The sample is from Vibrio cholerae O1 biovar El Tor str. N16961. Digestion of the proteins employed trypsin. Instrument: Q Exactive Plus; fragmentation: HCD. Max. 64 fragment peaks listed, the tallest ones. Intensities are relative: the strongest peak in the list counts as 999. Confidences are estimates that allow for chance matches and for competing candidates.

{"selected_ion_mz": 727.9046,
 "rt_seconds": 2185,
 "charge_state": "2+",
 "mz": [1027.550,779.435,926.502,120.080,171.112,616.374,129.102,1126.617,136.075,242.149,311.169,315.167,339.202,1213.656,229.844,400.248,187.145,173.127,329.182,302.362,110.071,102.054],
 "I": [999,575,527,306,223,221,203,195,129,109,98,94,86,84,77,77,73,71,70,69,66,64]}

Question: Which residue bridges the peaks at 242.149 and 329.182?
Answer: The spacing of 87.033 matches serine (S), whose residue mass is 87.032.

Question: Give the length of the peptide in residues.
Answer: Length: 14 residues.

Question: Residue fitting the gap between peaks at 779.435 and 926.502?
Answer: The difference is 147.067, which corresponds to phenylalanine (F), residue mass 147.068.

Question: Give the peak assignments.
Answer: 616.374 is y6, 779.435 is y7 +Y, 926.502 is y8 +F, 1027.550 is y9 +T, 1126.617 is y10 +V, 1213.656 is y11 +S, 171.112 is b2 +IG, 242.149 is b3 +A, 329.182 is b4 +S, 311.169 is b4-18, 315.167 is int GASV, 120.080 is imm F, 136.075 is imm Y

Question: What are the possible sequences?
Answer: IGASVTFYGTAVLR
Match confidence: 99%

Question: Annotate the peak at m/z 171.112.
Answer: The signal at m/z 171.112 is annotated b2: the first 2 residues (IG), charge 1+.

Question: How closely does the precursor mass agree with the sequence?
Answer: Since the calculated m/z is 727.9037, the error works out to +1.2 ppm.